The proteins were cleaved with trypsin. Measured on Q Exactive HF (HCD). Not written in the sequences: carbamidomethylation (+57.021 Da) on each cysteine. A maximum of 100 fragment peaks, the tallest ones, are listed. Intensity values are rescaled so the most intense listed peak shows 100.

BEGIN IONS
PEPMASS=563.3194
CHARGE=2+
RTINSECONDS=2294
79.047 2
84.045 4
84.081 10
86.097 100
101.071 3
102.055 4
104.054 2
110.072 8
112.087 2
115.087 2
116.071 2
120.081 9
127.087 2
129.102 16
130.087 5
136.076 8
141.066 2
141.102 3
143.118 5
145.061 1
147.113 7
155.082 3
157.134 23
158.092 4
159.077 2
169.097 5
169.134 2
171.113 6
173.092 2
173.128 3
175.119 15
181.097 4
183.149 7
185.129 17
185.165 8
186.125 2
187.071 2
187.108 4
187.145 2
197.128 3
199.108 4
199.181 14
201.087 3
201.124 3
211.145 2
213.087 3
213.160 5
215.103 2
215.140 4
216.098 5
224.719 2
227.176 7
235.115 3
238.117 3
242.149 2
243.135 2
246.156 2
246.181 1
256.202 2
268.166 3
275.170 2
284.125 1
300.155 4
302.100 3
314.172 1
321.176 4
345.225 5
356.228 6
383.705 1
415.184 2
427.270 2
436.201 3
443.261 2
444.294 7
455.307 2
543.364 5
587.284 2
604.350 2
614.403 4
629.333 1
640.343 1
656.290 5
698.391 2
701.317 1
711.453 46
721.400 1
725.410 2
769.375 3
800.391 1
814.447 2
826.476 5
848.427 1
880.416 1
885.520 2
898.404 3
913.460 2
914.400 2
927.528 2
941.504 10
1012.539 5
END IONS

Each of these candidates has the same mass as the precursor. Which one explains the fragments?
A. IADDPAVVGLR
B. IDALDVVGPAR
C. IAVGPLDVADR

Best fit: A
Count of matched b and y ions: 13 for A, 5 for B and 4 for C.

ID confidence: 99%
Peak labels: 86.097: imm L/I, 112.087: imm R-NH3, 141.102: internal PA-CO, 143.118: internal AV-CO, 157.134: a2, 158.092: y1-NH3, 159.077: internal AD-CO, 169.097: internal PA, 171.113: internal AV, 175.119: y1, 185.129: b2, 187.071: internal AD, 213.087: internal DP, 268.166: internal PAV, 284.125: internal DPA, 300.155: b3, 302.100: internal ADD, 345.225: y3, 356.228: y7²⁺, 415.184: b4, 427.270: y4-NH3, 444.294: y4, 543.364: y5, 614.403: y6, 711.453: y7, 826.476: y8, 941.504: y9, 1012.539: y10
Another precursor seems to contribute: ILEIGYDSSK (2+, m/z 562.80): 147.113: y1, 227.176: b2, 321.176: y3, 436.201: y4, 656.290: y6, 769.375: y7